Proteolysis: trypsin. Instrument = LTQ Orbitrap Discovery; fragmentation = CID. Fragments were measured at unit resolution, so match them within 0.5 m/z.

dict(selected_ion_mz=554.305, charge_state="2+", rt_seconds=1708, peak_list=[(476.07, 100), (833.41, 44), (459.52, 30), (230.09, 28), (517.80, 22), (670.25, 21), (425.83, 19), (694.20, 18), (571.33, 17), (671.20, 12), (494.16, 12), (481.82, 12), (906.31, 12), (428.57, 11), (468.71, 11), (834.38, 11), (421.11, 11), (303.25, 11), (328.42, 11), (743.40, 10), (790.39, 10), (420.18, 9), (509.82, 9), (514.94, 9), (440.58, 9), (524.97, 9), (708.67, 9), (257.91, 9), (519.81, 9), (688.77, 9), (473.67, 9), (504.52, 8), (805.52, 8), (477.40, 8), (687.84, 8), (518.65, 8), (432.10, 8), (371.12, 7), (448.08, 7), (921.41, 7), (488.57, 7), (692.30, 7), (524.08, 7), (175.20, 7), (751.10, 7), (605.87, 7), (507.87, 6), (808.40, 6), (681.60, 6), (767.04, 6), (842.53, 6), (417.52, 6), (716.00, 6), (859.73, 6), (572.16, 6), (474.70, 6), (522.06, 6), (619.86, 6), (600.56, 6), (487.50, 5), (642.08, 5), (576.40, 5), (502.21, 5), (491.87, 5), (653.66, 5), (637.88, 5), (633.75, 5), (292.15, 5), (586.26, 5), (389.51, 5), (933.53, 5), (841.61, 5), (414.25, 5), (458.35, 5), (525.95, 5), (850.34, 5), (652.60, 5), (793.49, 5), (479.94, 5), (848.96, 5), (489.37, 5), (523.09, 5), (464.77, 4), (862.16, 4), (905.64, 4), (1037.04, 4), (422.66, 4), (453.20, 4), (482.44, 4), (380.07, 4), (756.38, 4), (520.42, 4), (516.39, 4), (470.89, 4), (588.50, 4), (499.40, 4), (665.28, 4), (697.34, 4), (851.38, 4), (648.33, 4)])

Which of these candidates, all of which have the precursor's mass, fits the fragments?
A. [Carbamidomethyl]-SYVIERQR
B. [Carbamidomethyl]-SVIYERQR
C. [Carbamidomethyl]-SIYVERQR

Answer: C, [Carbamidomethyl]-SIYVERQR.

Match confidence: highly likely, 85%
What each peak is:
mz,ion
833.41,y6-NH3+
459.52,y3+
230.09,a2+
425.83,y6++
571.33,y4-NH3+
834.38,y6-NH3+ isotope
421.11,b3+
303.25,y2+
805.52,b6+
175.20,y1+
572.16,y4-NH3+ isotope
933.53,b7+
520.42,b4+
588.50,y4+